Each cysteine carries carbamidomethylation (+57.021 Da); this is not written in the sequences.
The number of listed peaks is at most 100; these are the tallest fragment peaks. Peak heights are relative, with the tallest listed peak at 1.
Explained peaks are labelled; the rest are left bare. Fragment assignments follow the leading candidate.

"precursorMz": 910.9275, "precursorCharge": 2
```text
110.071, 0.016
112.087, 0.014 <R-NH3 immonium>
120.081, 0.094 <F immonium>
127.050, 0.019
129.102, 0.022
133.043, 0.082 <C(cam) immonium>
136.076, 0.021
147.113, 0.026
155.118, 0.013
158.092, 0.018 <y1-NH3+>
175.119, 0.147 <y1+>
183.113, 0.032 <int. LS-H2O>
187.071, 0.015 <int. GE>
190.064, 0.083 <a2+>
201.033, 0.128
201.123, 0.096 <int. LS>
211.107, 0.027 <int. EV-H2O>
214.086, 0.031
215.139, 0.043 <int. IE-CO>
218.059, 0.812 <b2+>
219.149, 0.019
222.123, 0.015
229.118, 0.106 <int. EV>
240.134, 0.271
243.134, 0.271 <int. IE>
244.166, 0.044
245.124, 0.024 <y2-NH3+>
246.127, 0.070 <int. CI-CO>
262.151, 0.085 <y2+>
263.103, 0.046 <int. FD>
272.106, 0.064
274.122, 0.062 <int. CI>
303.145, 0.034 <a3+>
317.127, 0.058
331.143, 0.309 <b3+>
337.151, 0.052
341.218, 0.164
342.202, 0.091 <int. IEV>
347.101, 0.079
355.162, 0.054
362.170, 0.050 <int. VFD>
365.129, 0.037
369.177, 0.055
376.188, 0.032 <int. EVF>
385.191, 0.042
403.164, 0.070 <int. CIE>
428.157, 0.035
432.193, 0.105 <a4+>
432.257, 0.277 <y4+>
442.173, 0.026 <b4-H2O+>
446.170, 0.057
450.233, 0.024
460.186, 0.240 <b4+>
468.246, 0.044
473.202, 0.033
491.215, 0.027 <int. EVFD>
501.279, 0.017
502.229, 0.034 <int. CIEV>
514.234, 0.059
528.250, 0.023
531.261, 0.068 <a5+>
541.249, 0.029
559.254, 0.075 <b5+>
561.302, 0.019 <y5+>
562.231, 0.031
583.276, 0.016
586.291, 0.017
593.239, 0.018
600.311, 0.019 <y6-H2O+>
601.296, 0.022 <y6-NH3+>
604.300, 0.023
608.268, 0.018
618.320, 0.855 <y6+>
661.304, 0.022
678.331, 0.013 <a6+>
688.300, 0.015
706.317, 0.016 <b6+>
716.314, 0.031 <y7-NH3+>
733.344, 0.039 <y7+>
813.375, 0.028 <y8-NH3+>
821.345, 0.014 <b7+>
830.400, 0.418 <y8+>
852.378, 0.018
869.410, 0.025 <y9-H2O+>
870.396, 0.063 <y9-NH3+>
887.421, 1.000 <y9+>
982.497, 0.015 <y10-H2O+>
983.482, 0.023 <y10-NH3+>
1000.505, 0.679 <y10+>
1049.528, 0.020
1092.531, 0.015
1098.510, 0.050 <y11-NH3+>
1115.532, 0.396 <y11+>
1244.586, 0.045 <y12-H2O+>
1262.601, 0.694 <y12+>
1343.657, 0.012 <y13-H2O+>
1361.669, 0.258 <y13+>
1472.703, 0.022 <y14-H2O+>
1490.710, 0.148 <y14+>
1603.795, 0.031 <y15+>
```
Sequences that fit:
- GCIEVFDLGPDGEGLSR | 99%
Formula: C77H121N21O28S | Calculated mass: 1819.8411 Da | Precursor mass error: -0.3 ppm | Cleavages seen: 14 of 16 | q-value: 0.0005 | Measured neutral mass: 1819.840 Da | Order taken from the database: G1-C2, G14-L15

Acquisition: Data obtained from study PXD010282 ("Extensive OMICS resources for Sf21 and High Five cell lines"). Organisms in this study: Spodoptera frugiperda and Trichoplusia ni. Conditions of this sample: strain: Sf21; material: cells; extract: tryptic peptides, high pH reversed-phase prefractionated; method: MaxQuant Andromeda peak list, HCD FTMS. Proteolytic enzyme: trypsin. These are deconvoluted peaks, so an ion of higher charge, the precursor included, can appear at its 1+ m/z.